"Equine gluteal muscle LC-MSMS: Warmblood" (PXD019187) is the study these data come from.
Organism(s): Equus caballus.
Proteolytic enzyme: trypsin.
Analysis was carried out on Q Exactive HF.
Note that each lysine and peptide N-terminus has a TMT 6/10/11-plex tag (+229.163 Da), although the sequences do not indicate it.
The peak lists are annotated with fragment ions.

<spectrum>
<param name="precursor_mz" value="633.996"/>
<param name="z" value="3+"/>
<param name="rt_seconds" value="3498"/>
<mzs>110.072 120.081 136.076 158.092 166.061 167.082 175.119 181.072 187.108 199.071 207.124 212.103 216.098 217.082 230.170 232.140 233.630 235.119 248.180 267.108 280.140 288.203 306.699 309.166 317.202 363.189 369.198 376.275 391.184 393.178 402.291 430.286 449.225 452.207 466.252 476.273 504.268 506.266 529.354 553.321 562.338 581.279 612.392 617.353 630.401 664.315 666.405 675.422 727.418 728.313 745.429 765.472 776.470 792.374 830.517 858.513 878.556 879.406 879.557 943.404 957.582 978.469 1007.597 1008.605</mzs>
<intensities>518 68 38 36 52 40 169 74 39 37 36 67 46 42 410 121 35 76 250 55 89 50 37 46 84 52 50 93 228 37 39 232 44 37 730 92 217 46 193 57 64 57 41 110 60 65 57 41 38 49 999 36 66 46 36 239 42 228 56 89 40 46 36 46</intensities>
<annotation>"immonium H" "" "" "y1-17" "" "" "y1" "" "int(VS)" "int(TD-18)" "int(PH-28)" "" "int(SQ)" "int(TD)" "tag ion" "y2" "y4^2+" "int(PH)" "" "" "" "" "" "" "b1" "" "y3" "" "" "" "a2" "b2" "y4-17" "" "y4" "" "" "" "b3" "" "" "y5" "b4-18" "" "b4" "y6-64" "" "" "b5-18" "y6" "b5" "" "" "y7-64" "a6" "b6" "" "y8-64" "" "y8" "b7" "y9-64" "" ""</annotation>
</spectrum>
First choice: SIVTDLVSQM[Oxidation]DPHGR, probability 99%
Elemental formula: C77[13C]4H135N22[15N]O27S
Explained intensity: 69%
Taxon: Equus caballus
Order not shown by the fragments: S8-Q9